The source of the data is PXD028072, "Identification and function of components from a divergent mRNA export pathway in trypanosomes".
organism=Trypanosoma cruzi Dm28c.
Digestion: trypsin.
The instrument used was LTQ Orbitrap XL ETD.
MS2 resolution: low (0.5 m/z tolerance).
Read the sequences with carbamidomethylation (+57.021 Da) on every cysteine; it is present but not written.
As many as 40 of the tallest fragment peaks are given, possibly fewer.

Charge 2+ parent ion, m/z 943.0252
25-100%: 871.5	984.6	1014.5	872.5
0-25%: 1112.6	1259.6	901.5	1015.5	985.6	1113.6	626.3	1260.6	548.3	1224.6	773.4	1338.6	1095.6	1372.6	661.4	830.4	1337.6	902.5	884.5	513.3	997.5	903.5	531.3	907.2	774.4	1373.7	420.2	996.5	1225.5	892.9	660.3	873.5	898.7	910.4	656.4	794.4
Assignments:
- y4, 420.2
- b5, 513.3
- y5-NH3, 531.3
- y5, 548.3
- b6, 626.3
- y6, 661.4
- b7, 773.4
- y7, 774.4
- y8, 871.5
- y8 13C, 872.5
- b8-NH3, 884.5
- b8, 901.5
- b8 13C, 902.5
- y9, 984.6
- y9 13C, 985.6
- b9-H2O, 996.5
- b9-NH3, 997.5
- b9, 1014.5
- b9 13C, 1015.5
- y10-NH3, 1095.6
- y10, 1112.6
- y10 13C, 1113.6
- b11, 1224.6
- b11 13C, 1225.5
- y11, 1259.6
- y11 13C, 1260.6
- b12, 1337.6
- y12, 1372.6
- y12 13C, 1373.7
Assignment: AIAEQLFQLPLIQSGEK (99%)
Mods: none | Theoretical neutral mass: 1884.0357 Da | Error: +0.1 ppm | Backbone bonds with an ion: 9 of 16 | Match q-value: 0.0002 | Species: Trypanosoma cruzi | Precursor neutral mass: 1884.036 Da | Stretches of unproven order: A1-Q5, S14-K17